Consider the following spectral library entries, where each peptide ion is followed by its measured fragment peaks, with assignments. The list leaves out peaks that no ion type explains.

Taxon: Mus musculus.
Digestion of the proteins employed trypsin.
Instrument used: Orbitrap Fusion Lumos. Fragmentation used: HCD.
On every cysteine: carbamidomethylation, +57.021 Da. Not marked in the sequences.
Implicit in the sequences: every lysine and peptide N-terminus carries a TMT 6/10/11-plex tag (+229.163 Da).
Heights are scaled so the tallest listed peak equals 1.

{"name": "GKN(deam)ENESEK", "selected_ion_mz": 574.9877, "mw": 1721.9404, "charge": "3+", "ms2": {"230.1699": [0.382, "cleaved tag"], "376.2755": [0.265, "y(1)"], "380.2419": [1.000, "b(3)(2+)"], "501.7842": [0.072, "b(5)(2+)"], "566.3065": [0.172, "b(6)(2+)"], "568.9838": [0.200, "p-H2O(3+)"], "592.3506": [0.180, "y(3)"], "674.3423": [0.126, "b(8)(2+)"], "759.4769": [0.088, "b(3)"], "835.4336": [0.149, "y(5)"], "946.4665": [0.099, "y(6)-H2O"], "964.4778": [0.475, "y(6)"], "1079.5062": [0.081, "y(7)"], "1218.6312": [0.050, "b(7)"]}}
Confidence in the match: 99%